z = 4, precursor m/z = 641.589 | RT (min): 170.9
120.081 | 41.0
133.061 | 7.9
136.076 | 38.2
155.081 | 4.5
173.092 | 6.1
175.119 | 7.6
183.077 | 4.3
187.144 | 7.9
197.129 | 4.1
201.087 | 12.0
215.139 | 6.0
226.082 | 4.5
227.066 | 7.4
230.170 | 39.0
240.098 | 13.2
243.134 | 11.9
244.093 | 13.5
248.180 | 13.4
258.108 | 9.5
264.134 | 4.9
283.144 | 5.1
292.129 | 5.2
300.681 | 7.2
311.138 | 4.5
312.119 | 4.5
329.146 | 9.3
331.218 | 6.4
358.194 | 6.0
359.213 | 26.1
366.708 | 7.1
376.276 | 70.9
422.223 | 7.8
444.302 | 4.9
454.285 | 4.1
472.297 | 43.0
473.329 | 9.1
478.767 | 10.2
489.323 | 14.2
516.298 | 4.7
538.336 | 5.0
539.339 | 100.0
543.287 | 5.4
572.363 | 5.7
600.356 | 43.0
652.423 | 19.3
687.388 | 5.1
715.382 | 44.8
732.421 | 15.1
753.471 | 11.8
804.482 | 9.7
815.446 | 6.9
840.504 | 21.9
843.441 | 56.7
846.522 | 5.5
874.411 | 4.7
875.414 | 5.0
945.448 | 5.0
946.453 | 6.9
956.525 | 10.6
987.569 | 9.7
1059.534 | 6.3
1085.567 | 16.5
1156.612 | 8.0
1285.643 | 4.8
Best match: (tmt)-ELQDQLEAEQYFSTLYK(tmt), 99%
Molecular formula: C111[13C]8H181N23[15N]2O37; Calculated monoisotopic mass: 2562.3259 Da; Cleavages seen: 15 of 16; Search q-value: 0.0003; Neutral mass: 2562.327 Da
Peaks accounted for: 376.276 = y(1), 539.339 = y(2), 652.423 = y(3), 753.471 = y(4), 840.504 = y(5), 987.569 = y(6), 359.213 = b(1), 472.297 = b(2), 600.356 = b(3), 715.382 = b(4), 843.441 = b(5), 956.525 = b(6), 1085.567 = b(7), 1156.612 = b(8), 1285.643 = b(9), 454.285 = b(2)-H2O, 331.218 = a(1), 444.302 = a(2), 572.363 = a(3), 687.388 = a(4), 815.446 = a(5), 173.092 = int. EA-CO, 183.077 = int. EA-H2O, 187.144 = int. TL-CO, 197.129 = int. TL-H2O, 201.087 = int. EA, 215.139 = int. TL, 240.098 = int. EQ-H2O, 243.134 = int. LE, 244.093 = int. QD, 258.108 = int. EQ, 264.134 = int. QY-CO, 283.144 = int. YF-CO, 292.129 = int. QY, 311.138 = int. YF, 329.146 = int. AEQ, 120.081 = immonium F, 136.076 = immonium Y, 230.170 = cleaved tag

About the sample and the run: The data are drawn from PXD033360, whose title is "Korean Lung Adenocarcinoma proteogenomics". Species: Homo sapiens. Conditions of this sample: material: lung tissue; clinical group: never-smoker lung adenocarcinoma without EGFR or ALK alteration; extract: tryptic peptides, high-pH reversed-phase fraction, global proteome; fraction: 8. Proteolytic enzyme: trypsin. Note that the data were acquired on Q Exactive with HCD fragmentation.